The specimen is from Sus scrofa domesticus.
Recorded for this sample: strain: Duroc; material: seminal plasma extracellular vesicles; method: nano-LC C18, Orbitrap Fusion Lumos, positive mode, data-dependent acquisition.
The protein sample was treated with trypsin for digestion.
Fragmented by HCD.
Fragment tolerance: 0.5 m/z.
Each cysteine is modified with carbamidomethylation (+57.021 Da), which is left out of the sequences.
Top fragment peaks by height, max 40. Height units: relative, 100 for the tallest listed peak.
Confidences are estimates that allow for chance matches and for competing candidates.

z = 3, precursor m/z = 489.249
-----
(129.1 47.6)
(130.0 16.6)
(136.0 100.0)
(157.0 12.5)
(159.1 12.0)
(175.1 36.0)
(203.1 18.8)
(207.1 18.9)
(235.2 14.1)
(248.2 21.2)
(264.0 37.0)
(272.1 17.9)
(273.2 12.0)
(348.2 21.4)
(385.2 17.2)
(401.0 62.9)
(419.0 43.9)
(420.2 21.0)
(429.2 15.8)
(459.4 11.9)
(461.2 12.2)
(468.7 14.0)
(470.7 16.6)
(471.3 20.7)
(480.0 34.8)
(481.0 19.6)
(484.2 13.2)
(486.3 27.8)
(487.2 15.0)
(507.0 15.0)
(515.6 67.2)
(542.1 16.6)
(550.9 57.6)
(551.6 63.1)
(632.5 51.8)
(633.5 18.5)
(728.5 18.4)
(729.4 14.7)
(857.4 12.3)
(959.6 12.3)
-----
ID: N(+0.98)SYAATENKTLPR 98%
Chemical formula: C62H100N18O23 | Explained intensity: 44% | Precursor neutral mass: 1464.725 Da | Residues whose order the peaks leave open: N1-S2, N8-K9
Assignments:
ion	m/z
y1+	175.1
y2+	272.1
y3+	385.2
y4+	486.3
y6+	728.5
y7+	857.4
y7++	429.2
y8++	480.0
y9++	515.6
y10++	550.9
y11++	632.5
b2+	203.1
Y immonium	136.0